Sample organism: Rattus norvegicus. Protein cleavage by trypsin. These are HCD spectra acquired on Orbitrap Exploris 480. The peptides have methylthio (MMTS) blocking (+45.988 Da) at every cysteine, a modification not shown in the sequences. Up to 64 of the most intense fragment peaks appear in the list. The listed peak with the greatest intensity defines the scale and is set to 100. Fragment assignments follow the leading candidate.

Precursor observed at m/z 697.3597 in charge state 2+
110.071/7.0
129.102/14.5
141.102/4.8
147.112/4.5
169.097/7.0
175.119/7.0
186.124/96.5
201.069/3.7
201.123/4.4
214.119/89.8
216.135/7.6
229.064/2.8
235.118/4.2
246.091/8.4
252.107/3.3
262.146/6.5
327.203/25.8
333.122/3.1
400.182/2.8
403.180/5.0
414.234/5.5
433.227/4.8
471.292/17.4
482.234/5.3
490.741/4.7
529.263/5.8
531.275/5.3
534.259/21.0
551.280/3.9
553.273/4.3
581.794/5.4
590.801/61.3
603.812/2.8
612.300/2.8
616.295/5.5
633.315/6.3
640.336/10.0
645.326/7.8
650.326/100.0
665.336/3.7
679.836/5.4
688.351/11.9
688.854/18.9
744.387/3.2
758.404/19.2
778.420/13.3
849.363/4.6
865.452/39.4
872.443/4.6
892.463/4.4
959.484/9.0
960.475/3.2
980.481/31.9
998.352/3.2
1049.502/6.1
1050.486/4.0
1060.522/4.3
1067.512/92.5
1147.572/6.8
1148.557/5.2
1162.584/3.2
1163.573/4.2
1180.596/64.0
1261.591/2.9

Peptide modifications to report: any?
Nope.

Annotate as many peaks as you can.
m/z 141.102: int. PA-CO
m/z 169.097: int. PA
m/z 175.119: y1
m/z 186.124: a2
m/z 201.123: int. LS
m/z 214.119: b2
m/z 216.135: int. SK
m/z 327.203: b3
m/z 403.180: int. LSDS
m/z 414.234: b4
m/z 433.227: y8++
m/z 482.234: y4
m/z 490.741: y9++
m/z 529.263: b5
m/z 534.259: y10++
m/z 553.273: y5
m/z 581.794: y11-H2O++
m/z 590.801: y11++
m/z 616.295: b6
m/z 640.336: y12++
m/z 650.326: y6
m/z 688.351: p-H2O++
m/z 688.854: p-H2O++ isotope
m/z 744.387: b7
m/z 778.420: y7
m/z 865.452: y8
m/z 980.481: y9
m/z 1049.502: y10-H2O
m/z 1050.486: y10-NH3
m/z 1067.512: y10
m/z 1162.584: y11-H2O
m/z 1163.573: y11-NH3
m/z 1180.596: y11

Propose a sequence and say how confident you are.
{"NVLSDSKPAGYSR": "99%"}

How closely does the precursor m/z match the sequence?
m/z calculated: 697.3571. Resulting error: +3.7 ppm.

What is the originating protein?
Coronin-1B (Coro1b, O89046), residues 410 to 422.

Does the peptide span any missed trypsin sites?
No.